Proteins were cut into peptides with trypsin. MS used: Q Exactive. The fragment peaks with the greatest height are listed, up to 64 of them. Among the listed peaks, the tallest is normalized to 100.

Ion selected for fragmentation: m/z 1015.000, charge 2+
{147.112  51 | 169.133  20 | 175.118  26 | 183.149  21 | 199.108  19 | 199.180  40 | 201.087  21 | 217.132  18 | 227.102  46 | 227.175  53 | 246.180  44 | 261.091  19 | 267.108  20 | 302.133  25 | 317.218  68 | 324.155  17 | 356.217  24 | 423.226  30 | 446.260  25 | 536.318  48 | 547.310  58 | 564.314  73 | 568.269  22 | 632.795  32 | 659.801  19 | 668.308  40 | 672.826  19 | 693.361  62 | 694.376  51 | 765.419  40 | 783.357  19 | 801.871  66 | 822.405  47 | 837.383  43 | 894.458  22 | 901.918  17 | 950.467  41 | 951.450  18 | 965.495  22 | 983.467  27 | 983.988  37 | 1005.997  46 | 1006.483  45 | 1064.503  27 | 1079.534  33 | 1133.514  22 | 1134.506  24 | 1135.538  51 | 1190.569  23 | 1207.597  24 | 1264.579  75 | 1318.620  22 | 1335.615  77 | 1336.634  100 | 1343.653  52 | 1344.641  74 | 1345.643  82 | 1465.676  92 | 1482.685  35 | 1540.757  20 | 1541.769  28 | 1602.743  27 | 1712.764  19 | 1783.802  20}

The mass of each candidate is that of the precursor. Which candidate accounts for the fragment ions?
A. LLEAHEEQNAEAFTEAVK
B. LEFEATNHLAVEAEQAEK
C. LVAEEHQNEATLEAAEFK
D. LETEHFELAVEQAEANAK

A. Matched b and y ion counts: 33 for A, 1 for B, 2 for C and 1 for D.

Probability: 0.99
Labelled peaks: 147.112 -> y1 | 246.180 -> y2 | 317.218 -> y3 | 446.260 -> y4 | 547.310 -> y5 | 694.376 -> y6 | 765.419 -> y7 | 894.458 -> y8 | 965.495 -> y9 | 1079.534 -> y10 | 1207.597 -> y11 | 1336.634 -> y12 | 1465.676 -> y13 | 1602.743 -> y14 | 801.871 -> y14^2 | 837.383 -> y15^2 | 901.918 -> y16^2 | 227.175 -> b2 | 356.217 -> b3 | 564.314 -> b5 | 693.361 -> b6 | 822.405 -> b7 | 950.467 -> b8 | 1064.503 -> b9 | 1135.538 -> b10 | 568.269 -> b10^2 | 1264.579 -> b11 | 632.795 -> b11^2 | 1335.615 -> b12 | 668.308 -> b12^2 | 1482.685 -> b13 | 1712.764 -> b15 | 1783.802 -> b16 | 1190.569 -> y11-NH3 | 1318.620 -> y12-H2O | 659.801 -> b12-NH3^2 | 783.357 -> b14-H2O^2 | 199.180 -> a2 | 536.318 -> a5 | 1005.997 -> precursor-H2O^2 | 1006.483 -> precursor-NH3^2 | 201.087 -> int. EA | 267.108 -> int. HE | 302.133 -> int. TEA